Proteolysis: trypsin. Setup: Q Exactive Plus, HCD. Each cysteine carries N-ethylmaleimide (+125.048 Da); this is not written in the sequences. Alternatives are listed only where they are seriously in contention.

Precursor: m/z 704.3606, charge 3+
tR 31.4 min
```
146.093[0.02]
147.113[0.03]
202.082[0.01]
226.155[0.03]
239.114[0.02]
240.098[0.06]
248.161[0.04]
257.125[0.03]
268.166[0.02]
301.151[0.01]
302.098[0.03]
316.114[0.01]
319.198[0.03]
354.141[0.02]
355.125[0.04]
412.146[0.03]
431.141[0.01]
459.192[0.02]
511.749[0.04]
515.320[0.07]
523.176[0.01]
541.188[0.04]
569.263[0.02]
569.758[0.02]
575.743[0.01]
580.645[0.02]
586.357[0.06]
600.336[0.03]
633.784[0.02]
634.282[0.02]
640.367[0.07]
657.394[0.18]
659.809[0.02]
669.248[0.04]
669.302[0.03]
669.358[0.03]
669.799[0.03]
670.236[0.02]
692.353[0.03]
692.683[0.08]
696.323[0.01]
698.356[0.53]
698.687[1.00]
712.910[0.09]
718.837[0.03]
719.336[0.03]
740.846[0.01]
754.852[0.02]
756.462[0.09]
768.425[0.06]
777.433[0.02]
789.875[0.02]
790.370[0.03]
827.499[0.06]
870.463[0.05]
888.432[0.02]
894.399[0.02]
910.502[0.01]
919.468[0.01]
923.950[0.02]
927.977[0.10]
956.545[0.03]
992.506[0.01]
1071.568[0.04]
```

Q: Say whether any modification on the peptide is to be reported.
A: No.

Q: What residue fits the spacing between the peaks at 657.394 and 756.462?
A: Observed difference: 99.068. Matching residue: valine (V). Residue mass: 99.068.

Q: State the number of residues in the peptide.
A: 20 residues long.

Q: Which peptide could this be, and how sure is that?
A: QQDGEEPKKDEAVAAPVATK (99%)

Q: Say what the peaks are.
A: 147.11 (y1) | 248.16 (y2) | 319.20 (y3) | 515.32 (y5) | 586.36 (y6) | 657.39 (y7) | 756.46 (y8) | 827.50 (y9) | 956.55 (y10) | 1071.57 (y11) | 600.34 (y12^2) | 712.91 (y14^2) | 777.43 (y15^2) | 870.46 (y17^2) | 580.65 (y17^3) | 927.98 (y18^2) | 257.13 (b2) | 640.37 (y7-NH3) | 768.43 (y15-H2O^2) | 919.47 (y18-NH3^2) | 239.11 (b2-H2O) | 240.10 (b2-NH3) | 354.14 (b3-H2O) | 355.13 (b3-NH3) | 412.15 (b4-NH3) | 541.19 (b5-NH3) | 669.25 (b6-H2O) | 670.24 (b6-NH3) | 894.40 (b8-H2O) | 511.75 (b9-H2O^2) | 569.26 (b10-H2O^2) | 569.76 (b10-NH3^2) | 633.78 (b11-H2O^2) | 634.28 (b11-NH3^2) | 669.30 (b12-H2O^2) | 669.80 (b12-NH3^2) | 718.84 (b13-H2O^2) | 719.34 (b13-NH3^2) | 754.85 (b14-NH3^2) | 789.88 (b15-H2O^2) | 790.37 (b15-NH3^2) | 888.43 (b17-NH3^2) | 923.95 (b18-NH3^2) | 698.36 (parent-H2O^3) | 698.69 (parent-NH3^3) | 226.16 (PK internal) | 268.17 (APV internal) | 302.10 (DGE internal) | 316.11 (GEE internal) | 431.14 (DGEE internal) | 669.36 (PKKDEA internal)